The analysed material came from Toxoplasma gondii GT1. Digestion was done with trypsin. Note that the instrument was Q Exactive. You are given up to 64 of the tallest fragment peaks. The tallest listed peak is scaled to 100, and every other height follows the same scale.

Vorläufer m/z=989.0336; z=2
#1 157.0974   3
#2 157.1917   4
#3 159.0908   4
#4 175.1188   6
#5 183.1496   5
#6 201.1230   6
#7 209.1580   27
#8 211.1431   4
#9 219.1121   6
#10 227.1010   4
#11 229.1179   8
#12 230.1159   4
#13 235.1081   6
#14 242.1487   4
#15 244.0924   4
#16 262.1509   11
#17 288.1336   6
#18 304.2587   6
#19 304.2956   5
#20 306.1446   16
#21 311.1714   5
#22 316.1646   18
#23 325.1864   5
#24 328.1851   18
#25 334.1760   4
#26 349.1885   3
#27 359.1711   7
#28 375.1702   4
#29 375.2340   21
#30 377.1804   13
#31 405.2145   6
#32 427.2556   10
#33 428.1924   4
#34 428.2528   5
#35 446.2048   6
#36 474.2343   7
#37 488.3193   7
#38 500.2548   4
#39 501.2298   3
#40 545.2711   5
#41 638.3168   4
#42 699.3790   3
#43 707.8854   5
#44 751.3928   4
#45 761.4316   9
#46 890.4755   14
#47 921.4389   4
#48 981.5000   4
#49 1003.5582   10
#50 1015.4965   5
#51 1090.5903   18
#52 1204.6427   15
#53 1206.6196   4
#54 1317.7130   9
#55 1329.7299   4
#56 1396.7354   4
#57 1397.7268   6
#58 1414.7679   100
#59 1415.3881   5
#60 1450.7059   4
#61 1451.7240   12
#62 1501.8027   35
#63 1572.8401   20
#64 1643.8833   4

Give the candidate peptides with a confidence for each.
VSFAASPLNSLEC[+57.0215]LILSR 99%

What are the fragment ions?
ion	m/z
y1	175.1188
y2	262.1509
y3	375.2340
y4	488.3193
y6	761.4316
y7	890.4755
y8	1003.5582
y9	1090.5903
y10	1204.6427
y11	1317.7130
y12	1414.7679
y12²⁺	707.8854
y13	1501.8027
y14	1572.8401
y15	1643.8833
b3	334.1760
b4	405.2145
y12-NH3²⁺	699.3790
b3-H2O	316.1646
b6-H2O	545.2711
internal PL-CO	183.1496
internal SL	201.1230
internal PL	211.1431
internal FA	219.1121
internal SF	235.1081
internal SFA-H2O	288.1336
internal SFA	306.1446
internal PLN	325.1864
internal SFAA	377.1804
internal LNSL	428.2528

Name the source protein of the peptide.
Leucine rich repeat-containing protein (TGGT1_294930, S7UJ16), residues 2 to 19.

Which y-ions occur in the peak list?
y1, y2, y3, y4, y6, y7, y8, y9, y10, y11, y12, y13, y14 and y15.